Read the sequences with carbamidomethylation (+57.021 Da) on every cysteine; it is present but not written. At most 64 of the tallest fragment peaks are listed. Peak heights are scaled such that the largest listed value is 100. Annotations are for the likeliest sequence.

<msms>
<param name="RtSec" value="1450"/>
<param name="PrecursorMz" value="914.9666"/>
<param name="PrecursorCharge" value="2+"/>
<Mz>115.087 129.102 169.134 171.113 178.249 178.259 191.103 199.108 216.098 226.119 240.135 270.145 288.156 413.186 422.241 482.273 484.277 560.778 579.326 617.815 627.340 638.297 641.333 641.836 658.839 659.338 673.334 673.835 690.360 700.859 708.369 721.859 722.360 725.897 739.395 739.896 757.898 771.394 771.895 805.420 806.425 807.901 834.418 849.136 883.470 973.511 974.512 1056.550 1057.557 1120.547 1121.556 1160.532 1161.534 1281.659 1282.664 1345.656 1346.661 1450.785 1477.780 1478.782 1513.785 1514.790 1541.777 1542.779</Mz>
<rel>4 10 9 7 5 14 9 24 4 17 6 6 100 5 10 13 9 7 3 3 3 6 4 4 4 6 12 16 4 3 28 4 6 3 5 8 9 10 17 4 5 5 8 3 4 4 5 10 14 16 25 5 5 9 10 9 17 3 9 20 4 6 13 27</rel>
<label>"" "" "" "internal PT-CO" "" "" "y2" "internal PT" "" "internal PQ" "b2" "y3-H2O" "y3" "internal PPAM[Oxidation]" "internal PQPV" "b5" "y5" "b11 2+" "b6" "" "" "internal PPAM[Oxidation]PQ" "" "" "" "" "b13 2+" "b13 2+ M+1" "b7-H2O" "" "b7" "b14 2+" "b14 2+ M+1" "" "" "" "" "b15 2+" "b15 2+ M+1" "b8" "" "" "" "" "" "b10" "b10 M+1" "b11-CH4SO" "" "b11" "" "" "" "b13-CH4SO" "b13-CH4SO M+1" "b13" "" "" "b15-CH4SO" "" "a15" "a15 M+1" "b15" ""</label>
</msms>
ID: [Gln->pyro-Glu]-QKGGKPEPPAM[Oxidation]PQPVPTA, 99%
PTMs: cyclisation to pyroglutamate on the N-terminus and oxidation on M11; Molecular formula: C81H129N21O25S; Calculated monoisotopic mass: 1827.9189 Da; Mass error: -0.1 ppm; Share of listed intensity explained: 63%; Bond coverage: 11 of 17; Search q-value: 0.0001; Source protein: Small ribosomal subunit protein uS3 (RPS3, P23396); Taxon: Homo sapiens; Neutral mass: 1827.919 Da; Stretches of unproven order: Q1-K2, G3-K5, P9-A10, P12-Q13, T17-A18

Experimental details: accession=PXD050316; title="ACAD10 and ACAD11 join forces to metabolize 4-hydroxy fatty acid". Organism(s): Homo sapiens. Sample details: material: cell lysate affinity pull-down; extract: anti-HA pull-down. The proteins underwent Glu-C digestion. Note that the data were acquired on Orbitrap Fusion Lumos with HCD fragmentation.